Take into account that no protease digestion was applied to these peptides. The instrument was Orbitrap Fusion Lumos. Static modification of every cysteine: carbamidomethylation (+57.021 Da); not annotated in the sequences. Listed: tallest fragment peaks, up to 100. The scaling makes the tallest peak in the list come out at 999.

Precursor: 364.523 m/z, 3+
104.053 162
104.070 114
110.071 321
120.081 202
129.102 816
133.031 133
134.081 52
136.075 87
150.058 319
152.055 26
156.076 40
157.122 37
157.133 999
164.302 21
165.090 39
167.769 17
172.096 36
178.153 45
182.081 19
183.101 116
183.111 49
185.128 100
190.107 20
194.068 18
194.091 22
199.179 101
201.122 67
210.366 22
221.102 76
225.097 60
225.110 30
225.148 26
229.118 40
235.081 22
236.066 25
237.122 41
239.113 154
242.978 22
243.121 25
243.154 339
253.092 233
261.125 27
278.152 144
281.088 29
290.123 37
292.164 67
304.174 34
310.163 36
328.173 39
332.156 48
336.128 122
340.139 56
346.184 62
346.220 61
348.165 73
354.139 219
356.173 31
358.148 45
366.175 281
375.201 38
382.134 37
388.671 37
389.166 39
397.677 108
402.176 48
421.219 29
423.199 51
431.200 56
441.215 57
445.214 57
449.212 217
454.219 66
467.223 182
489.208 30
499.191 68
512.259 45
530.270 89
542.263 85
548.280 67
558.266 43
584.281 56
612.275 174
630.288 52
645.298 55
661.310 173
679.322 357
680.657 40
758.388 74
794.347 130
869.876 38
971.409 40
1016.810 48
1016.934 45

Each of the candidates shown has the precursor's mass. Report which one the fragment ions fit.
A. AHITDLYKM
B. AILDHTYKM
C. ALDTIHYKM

Option B. Matching b and y ions: 3 for A, 9 for B and 6 for C.

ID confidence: secure
Explained peaks: 157.133 -> a2; 679.322 -> y5; 110.071 -> H immonium; 150.058 -> y1; 366.175 -> internal LDH; 354.139 -> internal DHT; 467.223 -> internal LDHT; 661.310 -> y5-H2O; 104.053 -> M immonium; 278.152 -> y2; 794.347 -> y6; 336.128 -> internal DHT-H2O; 397.677 -> y6(2+); 185.128 -> b2; 530.270 -> internal HTYK; 136.075 -> Y immonium; 542.263 -> y4; 454.219 -> y7(2+); 445.214 -> y7-H2O(2+); 441.215 -> y3; 402.176 -> internal HTY; 389.166 -> y6-NH3(2+); 388.671 -> y6-H2O(2+); 261.125 -> y2-NH3